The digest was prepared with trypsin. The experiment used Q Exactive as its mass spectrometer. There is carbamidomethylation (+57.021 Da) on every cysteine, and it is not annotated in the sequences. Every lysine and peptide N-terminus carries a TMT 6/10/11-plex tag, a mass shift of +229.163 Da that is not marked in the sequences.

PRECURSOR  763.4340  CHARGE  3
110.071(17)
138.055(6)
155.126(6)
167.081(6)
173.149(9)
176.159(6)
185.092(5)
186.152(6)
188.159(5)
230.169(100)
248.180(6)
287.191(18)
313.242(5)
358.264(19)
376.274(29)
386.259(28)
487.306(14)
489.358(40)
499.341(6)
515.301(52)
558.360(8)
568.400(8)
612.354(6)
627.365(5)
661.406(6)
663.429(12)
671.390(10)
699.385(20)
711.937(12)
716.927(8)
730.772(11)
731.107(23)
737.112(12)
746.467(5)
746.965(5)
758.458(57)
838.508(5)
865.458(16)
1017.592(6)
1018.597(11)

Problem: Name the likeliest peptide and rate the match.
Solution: GVEPSPS(+79.97)PIKPGDIK (99%)

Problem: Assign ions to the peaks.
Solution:
- 167.081: internal PS-H2O
- 185.092: internal PS
- 230.169: cleaved tag
- 287.191: b1
- 358.264: a2
- 376.274: y1
- 386.259: b2
- 487.306: a3
- 489.358: y2
- 515.301: b3
- 558.360: y6²⁺
- 568.400: internal PIK
- 612.354: b4
- 627.365: internal KPGD
- 661.406: y4
- 663.429: y8²⁺
- 671.390: a5
- 699.385: b5
- 716.927: b10-H3PO4²⁺
- 730.772: precursor-H3PO4³⁺
- 731.107: precursor-H3PO4³⁺ isotope
- 746.467: y10-H3PO4²⁺
- 746.965: y10-H3PO4²⁺ isotope
- 758.458: y5
- 838.508: y12-H3PO4²⁺
- 865.458: b7-H3PO4

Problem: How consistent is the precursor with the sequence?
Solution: The expected m/z is 763.4339, making the error +0.2 ppm.

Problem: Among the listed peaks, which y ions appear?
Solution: y1, y2, y4, y5, y6 and y8.